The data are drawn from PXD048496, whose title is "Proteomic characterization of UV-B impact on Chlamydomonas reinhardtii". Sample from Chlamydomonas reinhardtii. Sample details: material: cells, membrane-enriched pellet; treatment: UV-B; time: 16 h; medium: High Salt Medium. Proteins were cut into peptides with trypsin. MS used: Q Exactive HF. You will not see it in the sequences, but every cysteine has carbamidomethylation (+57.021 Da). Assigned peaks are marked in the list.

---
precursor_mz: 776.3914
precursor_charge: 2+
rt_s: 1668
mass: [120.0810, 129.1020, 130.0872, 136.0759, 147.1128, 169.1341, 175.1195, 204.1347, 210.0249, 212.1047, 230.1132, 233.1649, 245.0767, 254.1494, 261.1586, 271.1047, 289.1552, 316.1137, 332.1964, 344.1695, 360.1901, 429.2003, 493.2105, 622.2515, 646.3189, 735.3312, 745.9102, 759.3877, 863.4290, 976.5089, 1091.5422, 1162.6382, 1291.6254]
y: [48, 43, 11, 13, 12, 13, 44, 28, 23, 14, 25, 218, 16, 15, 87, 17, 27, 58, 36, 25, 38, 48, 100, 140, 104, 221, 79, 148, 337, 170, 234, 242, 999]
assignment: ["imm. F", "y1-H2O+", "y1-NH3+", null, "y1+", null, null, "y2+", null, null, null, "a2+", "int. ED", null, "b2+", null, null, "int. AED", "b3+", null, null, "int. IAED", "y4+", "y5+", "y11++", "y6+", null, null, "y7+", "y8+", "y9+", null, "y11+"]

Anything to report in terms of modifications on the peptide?
No, nothing to report.

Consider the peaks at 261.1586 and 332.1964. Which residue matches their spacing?
Subtraction gives 71.0378, which matches the residue mass of alanine (A) (71.0371).

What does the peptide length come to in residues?
Its length is 13 residues.

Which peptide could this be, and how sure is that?
FIAEDIKIECEGK [firm]

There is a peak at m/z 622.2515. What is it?
m/z 622.2515 = y5+; the last 5 residues (ECEGK), charge 1+.

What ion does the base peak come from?
The peak at m/z 1291.6254 comes from y11+, that is, the last 11 residues (AEDIKIECEGK), charge 1+.

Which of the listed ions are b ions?
b2 and b3.

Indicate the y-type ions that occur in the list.
y1, y2, y4, y5, y6, y7, y8, y9 and y11.